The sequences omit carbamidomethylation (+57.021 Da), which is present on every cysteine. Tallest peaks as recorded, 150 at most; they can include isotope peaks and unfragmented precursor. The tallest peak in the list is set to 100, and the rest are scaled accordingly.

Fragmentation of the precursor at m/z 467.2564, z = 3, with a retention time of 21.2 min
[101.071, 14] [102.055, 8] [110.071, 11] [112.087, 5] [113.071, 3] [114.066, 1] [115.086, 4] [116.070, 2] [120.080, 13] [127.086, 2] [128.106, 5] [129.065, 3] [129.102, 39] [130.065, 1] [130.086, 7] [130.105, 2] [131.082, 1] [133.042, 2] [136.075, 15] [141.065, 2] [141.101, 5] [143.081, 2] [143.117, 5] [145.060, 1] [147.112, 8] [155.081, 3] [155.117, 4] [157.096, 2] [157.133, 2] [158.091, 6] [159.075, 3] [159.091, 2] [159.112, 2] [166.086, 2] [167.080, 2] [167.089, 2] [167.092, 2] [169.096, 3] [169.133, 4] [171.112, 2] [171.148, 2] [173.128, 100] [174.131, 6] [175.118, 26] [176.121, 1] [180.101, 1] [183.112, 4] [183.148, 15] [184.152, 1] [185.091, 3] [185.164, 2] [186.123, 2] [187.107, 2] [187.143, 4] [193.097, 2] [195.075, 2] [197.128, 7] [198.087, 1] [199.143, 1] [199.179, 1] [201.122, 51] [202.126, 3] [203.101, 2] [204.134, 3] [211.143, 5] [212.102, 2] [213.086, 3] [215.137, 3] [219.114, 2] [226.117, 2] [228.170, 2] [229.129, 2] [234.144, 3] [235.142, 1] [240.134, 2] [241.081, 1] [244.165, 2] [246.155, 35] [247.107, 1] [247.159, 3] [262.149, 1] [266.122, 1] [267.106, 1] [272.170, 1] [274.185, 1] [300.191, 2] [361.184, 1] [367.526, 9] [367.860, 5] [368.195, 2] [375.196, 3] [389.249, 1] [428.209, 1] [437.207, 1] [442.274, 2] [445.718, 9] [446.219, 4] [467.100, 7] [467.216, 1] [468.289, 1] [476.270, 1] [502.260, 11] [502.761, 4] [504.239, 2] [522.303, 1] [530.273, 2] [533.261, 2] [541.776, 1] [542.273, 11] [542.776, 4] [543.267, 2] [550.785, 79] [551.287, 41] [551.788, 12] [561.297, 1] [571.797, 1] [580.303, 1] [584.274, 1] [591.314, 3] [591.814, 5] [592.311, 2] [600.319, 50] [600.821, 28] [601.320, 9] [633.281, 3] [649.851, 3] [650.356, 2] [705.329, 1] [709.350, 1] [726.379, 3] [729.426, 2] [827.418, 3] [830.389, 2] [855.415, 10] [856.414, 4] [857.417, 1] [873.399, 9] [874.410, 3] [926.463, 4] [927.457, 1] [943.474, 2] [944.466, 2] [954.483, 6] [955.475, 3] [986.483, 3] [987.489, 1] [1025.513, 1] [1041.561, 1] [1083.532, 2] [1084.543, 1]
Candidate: TVVPITREEEAR
Confidence: firm
Runners-up: none
Modifications: none | Monoisotopic mass: 1398.7467 Da | Matched intensity: 67% | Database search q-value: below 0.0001 | Protein match: Uncharacterized protein (PTTT1_LOCUS36272, A0A8J9SRT4) | Protein's organism: Phaeodactylum tricornutum | Precursor neutral mass: 1398.747 Da
Labelled peaks: imm(E) = 102.055; imm(R-NH3) = 112.087; y1-NH3 = 158.091; internal VP-CO = 169.133; internal VV-CO = 171.148; a2 = 173.128; a2 iso1 = 174.131; y1 = 175.118; y1 iso1 = 176.121; b2-H2O = 183.112; internal PI-CO = 183.148; internal PI-CO iso1 = 184.152; internal IT-CO = 187.143; internal VP = 197.128; internal VV = 199.143; b2 = 201.122; b2 iso1 = 202.126; internal PI = 211.143; internal IT = 215.137; y2-NH3 = 229.129; y2 = 246.155; y2 iso1 = 247.159; b3 = 300.191; y9 3+ = 367.526; y9 3+ iso1 = 367.860; y9 3+ iso2 = 368.195; y3 = 375.196; y7-NH3 2+ = 437.207; y7 2+ = 445.718; y7 2+ iso1 = 446.219; internal PITR = 468.289; y8 2+ = 502.260; y8 2+ iso1 = 502.761; y4 = 504.239; y9-H2O 2+ = 541.776; y9-NH3 2+ = 542.273; y9-NH3 2+ iso1 = 542.776; y9 2+ = 550.785; y9 2+ iso1 = 551.287; y9 2+ iso2 = 551.788; y10-H2O 2+ = 591.314; y10 2+ = 600.319; y10 2+ iso1 = 600.821; y10 2+ iso2 = 601.320; y5 = 633.281; y11 2+ = 649.851; y11 2+ iso1 = 650.356; internal PITREE = 726.379; y7-NH3 = 873.399; y7-NH3 iso1 = 874.410; y8-NH3 = 986.483; y8-NH3 iso1 = 987.489; y9-NH3 = 1083.532; y9-NH3 iso1 = 1084.543

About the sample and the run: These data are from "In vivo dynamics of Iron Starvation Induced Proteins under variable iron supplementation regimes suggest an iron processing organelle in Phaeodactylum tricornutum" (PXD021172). Sample species: Phaeodactylum tricornutum. Sample details: material: cells. The protease used was trypsin. Note that the instrument was Q Exactive Plus.